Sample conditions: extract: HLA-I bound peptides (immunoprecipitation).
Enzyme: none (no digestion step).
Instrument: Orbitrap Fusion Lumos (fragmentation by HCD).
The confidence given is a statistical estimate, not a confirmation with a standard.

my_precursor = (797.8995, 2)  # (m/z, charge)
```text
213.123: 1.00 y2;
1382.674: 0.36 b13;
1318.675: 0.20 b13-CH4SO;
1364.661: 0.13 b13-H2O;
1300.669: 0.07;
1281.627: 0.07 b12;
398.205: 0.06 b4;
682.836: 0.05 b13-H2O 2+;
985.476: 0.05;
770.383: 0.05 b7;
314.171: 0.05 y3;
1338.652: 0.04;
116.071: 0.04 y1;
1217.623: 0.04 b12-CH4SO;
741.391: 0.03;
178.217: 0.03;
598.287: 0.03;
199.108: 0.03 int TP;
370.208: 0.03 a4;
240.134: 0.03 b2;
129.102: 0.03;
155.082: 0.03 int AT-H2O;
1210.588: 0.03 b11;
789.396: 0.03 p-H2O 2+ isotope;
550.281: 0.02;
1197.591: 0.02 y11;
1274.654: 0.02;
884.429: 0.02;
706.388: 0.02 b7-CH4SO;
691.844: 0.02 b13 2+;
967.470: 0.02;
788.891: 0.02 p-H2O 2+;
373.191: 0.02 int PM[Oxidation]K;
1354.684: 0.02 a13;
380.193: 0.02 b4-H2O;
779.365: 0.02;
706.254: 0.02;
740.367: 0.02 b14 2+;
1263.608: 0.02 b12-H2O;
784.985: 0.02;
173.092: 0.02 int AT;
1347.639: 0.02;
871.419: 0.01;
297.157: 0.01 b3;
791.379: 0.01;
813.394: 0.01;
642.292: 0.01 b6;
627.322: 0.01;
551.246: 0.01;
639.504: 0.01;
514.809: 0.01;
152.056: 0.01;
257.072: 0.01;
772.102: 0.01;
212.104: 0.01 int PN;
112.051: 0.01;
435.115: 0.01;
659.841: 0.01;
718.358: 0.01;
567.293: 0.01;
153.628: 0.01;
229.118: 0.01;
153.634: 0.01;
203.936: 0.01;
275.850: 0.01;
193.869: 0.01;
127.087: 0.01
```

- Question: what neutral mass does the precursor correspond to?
  Result 1593.784 Da; calc: (m/z − 1.00728) × 2.

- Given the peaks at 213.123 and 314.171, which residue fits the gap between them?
  The difference is 101.048, which corresponds to threonine (T), residue mass 101.048.

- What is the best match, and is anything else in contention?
  [Gln->pyro-Glu]-QKGTPM[Oxidation]KPNTQATPP, probability 99%

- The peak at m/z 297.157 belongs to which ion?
  That peak, m/z 297.157, is b3: the first 3 residues (QKG), charge 1+.

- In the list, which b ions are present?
  b2, b3, b4, b6, b7, b11, b12, b13 and b14.

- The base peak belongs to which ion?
  The ion y2 gives the peak at m/z 213.123; it corresponds to the last 2 residues (PP), charge 1+.

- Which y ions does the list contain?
  y1, y2, y3 and y11.